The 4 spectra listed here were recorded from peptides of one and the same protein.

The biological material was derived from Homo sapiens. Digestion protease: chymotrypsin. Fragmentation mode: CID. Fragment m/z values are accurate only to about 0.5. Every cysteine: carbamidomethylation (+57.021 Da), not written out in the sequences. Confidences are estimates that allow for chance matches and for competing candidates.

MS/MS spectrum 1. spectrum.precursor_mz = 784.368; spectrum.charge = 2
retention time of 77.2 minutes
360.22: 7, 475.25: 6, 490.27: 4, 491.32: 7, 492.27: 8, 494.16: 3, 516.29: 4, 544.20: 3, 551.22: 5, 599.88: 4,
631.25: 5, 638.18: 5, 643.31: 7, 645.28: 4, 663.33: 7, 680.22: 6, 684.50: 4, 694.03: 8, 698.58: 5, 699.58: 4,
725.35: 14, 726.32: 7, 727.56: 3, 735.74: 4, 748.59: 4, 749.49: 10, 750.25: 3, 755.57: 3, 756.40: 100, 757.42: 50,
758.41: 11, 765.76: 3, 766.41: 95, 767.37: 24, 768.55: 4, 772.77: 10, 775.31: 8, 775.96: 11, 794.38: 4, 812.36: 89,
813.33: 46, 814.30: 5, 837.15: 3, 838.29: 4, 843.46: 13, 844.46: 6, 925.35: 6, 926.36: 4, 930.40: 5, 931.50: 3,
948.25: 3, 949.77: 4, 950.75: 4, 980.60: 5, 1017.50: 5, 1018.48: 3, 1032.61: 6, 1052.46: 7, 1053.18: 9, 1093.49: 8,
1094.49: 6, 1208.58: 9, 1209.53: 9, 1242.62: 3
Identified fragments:
494.16 → y5
551.22 → y6
638.18 → y7
725.35 → y8
812.36 → y9
925.35 → y10
1093.49 → y12
1208.58 → y13
360.22 → b3
475.25 → b4
643.31 → b6
756.40 → b7
843.46 → b8
930.40 → b9
1017.50 → b10
1242.62 → b13
794.38 → y9-H2O
544.20 → a5
726.32 → y8 isotope
757.42 → b7 isotope
813.33 → y9 isotope
844.46 → b8 isotope
926.36 → y10 isotope
931.50 → b9 isotope
1018.48 → b10 isotope
1094.49 → y12 isotope
Matches: {"M[+15.9949]IVDPAISSSGPAGSY": "confident, 99%"}

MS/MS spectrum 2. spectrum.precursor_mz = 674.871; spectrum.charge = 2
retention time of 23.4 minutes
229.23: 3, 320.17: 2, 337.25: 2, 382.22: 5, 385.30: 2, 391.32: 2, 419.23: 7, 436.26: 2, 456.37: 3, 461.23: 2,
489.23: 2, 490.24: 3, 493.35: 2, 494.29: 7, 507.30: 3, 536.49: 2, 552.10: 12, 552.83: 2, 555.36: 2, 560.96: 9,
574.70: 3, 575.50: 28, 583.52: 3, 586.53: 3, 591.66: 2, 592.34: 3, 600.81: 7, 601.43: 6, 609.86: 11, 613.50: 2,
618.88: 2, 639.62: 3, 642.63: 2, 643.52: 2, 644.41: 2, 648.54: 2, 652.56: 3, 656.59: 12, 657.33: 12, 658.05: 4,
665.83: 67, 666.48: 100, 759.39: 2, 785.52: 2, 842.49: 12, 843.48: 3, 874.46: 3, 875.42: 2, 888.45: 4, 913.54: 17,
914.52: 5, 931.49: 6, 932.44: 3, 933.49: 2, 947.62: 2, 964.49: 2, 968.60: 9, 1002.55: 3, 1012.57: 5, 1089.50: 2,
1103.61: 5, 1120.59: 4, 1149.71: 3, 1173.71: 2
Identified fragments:
229.23 → y2
385.30 → y3
456.37 → y4
555.36 → y5
656.59 → y6
842.49 → y8
913.54 → y9
1012.57 → y10
1149.71 → y11
575.50 → y11(2+)
436.26 → b4
507.30 → b5
964.49 → b10
1120.59 → b11
560.96 → b11(2+)
320.17 → b3-NH3
419.23 → b4-NH3
489.23 → b5-H2O
490.24 → b5-NH3
947.62 → b10-NH3
1103.61 → b11-NH3
665.83 → precursor-H2O(2+)
843.48 → y8 isotope
914.52 → y9 isotope
Matches: {"QAHVAGETVARPL": "confident, 99%"}

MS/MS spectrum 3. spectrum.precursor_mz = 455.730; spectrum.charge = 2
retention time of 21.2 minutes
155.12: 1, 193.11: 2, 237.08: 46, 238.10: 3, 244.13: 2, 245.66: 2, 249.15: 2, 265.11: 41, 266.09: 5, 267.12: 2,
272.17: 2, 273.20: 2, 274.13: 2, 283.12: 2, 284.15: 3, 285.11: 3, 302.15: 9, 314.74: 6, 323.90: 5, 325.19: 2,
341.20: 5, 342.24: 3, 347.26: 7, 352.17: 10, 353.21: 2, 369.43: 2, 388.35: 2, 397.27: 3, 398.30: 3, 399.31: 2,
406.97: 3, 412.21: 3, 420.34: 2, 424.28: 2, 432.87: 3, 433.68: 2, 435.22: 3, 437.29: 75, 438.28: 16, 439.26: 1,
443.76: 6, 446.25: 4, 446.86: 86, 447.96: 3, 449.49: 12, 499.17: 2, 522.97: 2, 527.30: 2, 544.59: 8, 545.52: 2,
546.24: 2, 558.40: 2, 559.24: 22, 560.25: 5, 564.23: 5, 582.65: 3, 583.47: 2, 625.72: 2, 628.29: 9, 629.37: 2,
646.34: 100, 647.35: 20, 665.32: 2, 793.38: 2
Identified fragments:
347.26 → y3
559.24 → y5
646.34 → y6
265.11 → b2
352.17 → b3
564.23 → b5
793.38 → b7
628.29 → y6-H2O
237.08 → a2
446.86 → precursor-H2O(2+)
353.21 → b3 isotope
560.25 → y5 isotope
647.35 → y6 isotope
Matches: {"TYSPDTKV": "confident, 99%"}

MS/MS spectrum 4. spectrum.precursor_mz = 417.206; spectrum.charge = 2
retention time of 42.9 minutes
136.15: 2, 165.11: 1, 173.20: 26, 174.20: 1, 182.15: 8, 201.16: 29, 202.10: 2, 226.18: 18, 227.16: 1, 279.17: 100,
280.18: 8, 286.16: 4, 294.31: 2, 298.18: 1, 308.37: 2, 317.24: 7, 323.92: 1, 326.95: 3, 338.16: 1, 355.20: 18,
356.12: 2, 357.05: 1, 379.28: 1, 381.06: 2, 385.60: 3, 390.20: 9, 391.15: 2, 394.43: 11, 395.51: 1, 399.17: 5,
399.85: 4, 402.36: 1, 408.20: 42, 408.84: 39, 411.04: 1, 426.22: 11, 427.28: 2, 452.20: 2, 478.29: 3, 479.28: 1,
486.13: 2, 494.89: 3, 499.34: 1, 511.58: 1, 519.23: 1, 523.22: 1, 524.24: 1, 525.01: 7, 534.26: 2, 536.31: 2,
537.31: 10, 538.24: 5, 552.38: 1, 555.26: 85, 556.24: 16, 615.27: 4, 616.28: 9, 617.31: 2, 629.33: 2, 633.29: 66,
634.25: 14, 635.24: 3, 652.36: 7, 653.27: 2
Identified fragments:
182.15 → y1
279.17 → y2
633.29 → y5
201.16 → b2
426.22 → b4
555.26 → b5
652.36 → b6
390.20 → y3-H2O
615.27 → y5-H2O
616.28 → y5-NH3
537.31 → b5-H2O
173.20 → a2
136.15 → imm Y
391.15 → y3-H2O isotope
427.28 → b4 isotope
556.24 → b5 isotope
617.31 → y5-NH3 isotope
634.25 → y5 isotope
653.27 → b6 isotope
Matches: {"SLPQEPY": "confident, 99%"}

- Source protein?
  Lysosomal alpha-glucosidase (GAA, P10253).

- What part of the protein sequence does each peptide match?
  MIVDPAISSSGPAGSY (440-455), SLPQEPY (679-685), QAHVAGETVARPL (715-727), TYSPDTKV (927-934).

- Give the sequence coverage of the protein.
  Residues covered: 44; residues in the protein: 952; coverage: 5%.